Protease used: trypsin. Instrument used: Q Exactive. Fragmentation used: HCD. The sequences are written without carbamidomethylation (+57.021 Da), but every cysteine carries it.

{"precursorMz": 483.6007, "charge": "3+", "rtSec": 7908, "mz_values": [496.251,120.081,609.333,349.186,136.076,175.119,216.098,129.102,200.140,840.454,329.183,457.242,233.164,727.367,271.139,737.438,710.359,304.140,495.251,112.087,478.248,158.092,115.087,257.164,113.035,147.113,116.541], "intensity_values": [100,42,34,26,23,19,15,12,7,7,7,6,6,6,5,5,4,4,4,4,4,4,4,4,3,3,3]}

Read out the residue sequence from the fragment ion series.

For precursor m/z 483.6007 and charge 3+: neutral mass 1447.780 Da.

In the y series, reading runs from the C-terminus and begins at water plus a proton (19.018):
y1 175.119: +156.101 = R
y3 349.186: +174.067 = a gap consistent with S + S
y4 496.251: +147.065 = F
y5 609.333: +113.082 = L/I
Subtract the last y ion from the whole peptide (MH+): 839.45 = a gap of unknown composition

b series read N-terminus first; origin at a proton (1.007):
b2 216.098: +215.091 = a gap that could be N + T, or Q + S
b3 329.183: +113.085 = L/I
b4 457.242: +128.059 = Q
b(n) 727.367: +270.125 = a gap that could be N + R
b(n) 840.454: +113.087 = L/I

The steps fix <gap 215.091>LQ<gap 270.125>LLF<gap 174.067>R, where a mass stands for residues that they leave open. Each L may be isoleucine.

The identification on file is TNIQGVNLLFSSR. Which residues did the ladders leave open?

TN weighs 215.091, for the gap of 215.091.
GVN weighs 270.133, for the gap of 270.125.
SS weighs 174.064, for the gap of 174.067.
Whole peptide: calculated 1447.778 Da, measured 1447.780.

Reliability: 99%
Fragment annotation:
ion	m/z
immonium R-NH3	112.087
immonium F	120.081
y1-NH3	158.092
y1	175.119
b2	216.098
GVN internal	271.139
b3	329.183
y3	349.186
b4	457.242
y4-H2O	478.248
y4	496.251
y5	609.333
b7-NH3	710.359
b7	727.367
b8	840.454